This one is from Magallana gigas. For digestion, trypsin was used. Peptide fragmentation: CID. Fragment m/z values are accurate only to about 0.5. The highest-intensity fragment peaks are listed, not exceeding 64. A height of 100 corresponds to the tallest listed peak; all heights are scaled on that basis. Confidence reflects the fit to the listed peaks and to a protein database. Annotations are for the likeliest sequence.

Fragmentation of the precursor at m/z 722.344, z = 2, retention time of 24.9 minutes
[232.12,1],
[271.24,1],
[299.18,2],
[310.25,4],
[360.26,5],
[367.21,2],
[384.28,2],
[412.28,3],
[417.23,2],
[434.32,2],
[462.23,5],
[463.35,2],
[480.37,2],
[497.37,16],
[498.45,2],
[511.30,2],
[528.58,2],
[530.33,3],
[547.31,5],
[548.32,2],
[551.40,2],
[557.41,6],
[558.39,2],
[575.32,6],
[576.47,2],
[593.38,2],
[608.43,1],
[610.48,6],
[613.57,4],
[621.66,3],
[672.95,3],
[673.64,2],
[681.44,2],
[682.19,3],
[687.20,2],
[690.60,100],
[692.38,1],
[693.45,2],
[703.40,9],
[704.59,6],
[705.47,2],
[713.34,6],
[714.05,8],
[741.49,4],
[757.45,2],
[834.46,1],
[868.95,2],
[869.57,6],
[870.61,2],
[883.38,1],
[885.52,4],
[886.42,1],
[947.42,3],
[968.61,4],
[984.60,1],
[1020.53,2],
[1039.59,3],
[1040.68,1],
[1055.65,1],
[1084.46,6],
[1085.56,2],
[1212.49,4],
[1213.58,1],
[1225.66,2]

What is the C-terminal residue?
Arginine (R).

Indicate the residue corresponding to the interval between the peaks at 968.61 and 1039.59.
The gap amounts to 70.98; the matching residue is alanine (A) at residue mass 71.04.

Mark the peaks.
y3 +QGR 360.26
y4 +H 497.37
y5 +I 610.48
y6 +M 741.49
y7 +Q 869.57
y8 +V 968.61
y9 +A 1039.59
y11++ +GE 613.57
b6 575.32
b7 +Q 703.40
b8 +M 834.46
b9 +I 947.42
b10 +H 1084.46
b11 +Q 1212.49
b6-H2O 557.41
a6 547.31
y4 isotope 498.45
b6-H2O isotope 558.39
b6 isotope 576.47
y7 isotope 870.61
y9 isotope 1040.68
b10 isotope 1085.56
b11 isotope 1213.58

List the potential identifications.
1. AM[Oxidation]GEAVQMIHQGR | secure